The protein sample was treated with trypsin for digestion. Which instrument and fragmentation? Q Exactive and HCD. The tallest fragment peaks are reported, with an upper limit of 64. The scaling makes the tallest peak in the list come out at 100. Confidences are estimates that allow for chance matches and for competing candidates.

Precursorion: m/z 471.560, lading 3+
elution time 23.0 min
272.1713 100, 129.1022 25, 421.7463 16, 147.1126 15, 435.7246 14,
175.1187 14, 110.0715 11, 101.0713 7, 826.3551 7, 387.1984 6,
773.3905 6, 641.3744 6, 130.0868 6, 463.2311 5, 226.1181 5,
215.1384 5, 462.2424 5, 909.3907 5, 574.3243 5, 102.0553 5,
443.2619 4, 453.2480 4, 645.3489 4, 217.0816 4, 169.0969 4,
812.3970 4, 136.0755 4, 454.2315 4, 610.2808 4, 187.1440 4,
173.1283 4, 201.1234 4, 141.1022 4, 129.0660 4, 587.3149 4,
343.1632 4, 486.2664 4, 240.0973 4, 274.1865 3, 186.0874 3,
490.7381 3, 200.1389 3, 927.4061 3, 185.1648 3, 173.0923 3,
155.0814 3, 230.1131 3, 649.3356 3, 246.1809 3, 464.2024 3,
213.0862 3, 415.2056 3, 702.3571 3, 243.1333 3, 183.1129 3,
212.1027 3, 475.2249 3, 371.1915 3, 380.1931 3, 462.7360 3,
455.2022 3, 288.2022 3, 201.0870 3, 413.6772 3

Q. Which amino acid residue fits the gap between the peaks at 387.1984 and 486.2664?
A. The spacing comes out at 99.0680. That corresponds to valine (V), residue mass 99.0684.

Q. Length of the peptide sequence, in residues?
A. The peptide has 12 residues.

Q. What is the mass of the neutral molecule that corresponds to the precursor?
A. From (m/z − 1.00728) × 3 we get 1411.658 Da.

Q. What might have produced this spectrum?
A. IEHTETDTVDPR (confidence 99%)

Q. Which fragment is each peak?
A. 102.0553 = immonium E | 110.0715 = immonium H | 173.1283 = internal TV-CO | 175.1187 = y1 | 183.1129 = internal TV-H2O | 201.1234 = internal TV | 213.0862 = internal DP | 215.1384 = a2 | 217.0816 = internal TD | 243.1333 = b2 | 272.1713 = y2 | 343.1632 = y6-NH3(2+) | 380.1931 = b3 | 387.1984 = y3 | 413.6772 = b7(2+) | 455.2022 = b8-H2O(2+) | 463.2311 = b4-H2O | 464.2024 = b8(2+) | 486.2664 = y4 | 587.3149 = y5 | 610.2808 = b5 | 826.3551 = b7 | 909.3907 = b8-H2O | 927.4061 = b8

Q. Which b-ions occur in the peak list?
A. b2, b3, b5, b7 and b8.

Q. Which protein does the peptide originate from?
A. Mechanosensitive cation channel TMEM63B (TMEM63B, Q5T3F8), residues 743 to 754.

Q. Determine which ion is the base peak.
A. mz=272.1713; ion=y2; description=the last 2 residues (PR), charge 1+